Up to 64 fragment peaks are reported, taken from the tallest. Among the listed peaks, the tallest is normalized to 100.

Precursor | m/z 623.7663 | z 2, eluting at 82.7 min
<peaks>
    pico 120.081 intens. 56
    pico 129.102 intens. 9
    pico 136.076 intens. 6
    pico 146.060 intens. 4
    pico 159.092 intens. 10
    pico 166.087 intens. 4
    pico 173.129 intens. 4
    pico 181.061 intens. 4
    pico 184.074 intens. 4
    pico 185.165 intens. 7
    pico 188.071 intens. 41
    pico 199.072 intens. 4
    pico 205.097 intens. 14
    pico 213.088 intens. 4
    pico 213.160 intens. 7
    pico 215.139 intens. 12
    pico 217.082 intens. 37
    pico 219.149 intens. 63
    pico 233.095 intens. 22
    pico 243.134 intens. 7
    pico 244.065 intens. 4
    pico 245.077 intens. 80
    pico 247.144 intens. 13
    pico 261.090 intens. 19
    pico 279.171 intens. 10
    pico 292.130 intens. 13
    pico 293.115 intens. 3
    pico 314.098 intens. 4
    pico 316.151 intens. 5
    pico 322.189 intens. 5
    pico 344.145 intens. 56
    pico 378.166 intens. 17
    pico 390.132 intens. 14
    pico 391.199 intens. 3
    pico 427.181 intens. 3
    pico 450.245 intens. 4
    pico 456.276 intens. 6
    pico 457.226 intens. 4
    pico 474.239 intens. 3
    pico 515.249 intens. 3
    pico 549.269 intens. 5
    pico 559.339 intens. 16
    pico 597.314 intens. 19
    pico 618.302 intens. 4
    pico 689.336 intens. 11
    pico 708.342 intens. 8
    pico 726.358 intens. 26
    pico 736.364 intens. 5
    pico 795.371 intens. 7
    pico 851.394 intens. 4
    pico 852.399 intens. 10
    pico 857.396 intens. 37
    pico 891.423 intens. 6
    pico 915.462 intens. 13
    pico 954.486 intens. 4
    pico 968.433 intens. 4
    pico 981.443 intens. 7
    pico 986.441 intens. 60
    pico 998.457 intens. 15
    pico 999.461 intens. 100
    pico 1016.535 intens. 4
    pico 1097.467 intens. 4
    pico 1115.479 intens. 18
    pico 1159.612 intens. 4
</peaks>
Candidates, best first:
- MEEMEFQRF | firm, 99%
Elemental formula: C54H79N13O17S2; Error: +1.8 ppm; Intensity explained: 31%; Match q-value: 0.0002; Protein: DNA polymerase epsilon subunit 3 (POLE3, Q9NRF9); Location: 73-81; Taxon: Homo sapiens; Order not shown by the fragments: none
Ions assigned:
166.087	y1
322.189	y2
450.245	y3
597.314	y4
726.358	y5
857.396	y6
986.441	y7
1115.479	y8
261.090	b2
390.132	b3
708.342	y5-18
968.433	y7-18
1097.467	y8-18
233.095	a2
120.081	F immonium

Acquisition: Sample organism: Homo sapiens. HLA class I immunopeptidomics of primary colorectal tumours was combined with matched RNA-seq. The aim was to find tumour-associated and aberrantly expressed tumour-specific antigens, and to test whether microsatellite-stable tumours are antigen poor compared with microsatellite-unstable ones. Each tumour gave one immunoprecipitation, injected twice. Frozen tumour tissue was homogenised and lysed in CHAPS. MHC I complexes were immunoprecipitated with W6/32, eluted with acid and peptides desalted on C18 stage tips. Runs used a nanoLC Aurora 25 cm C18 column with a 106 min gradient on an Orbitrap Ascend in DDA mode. Sample details: material: primary tumor tissue (large intestine); clinical group: colorectal adenocarcinoma; extract: HLA class I peptides (W6/32 immunoprecipitation). The peptides were not produced by a protease digestion step. For these measurements the instrument was Orbitrap Ascend.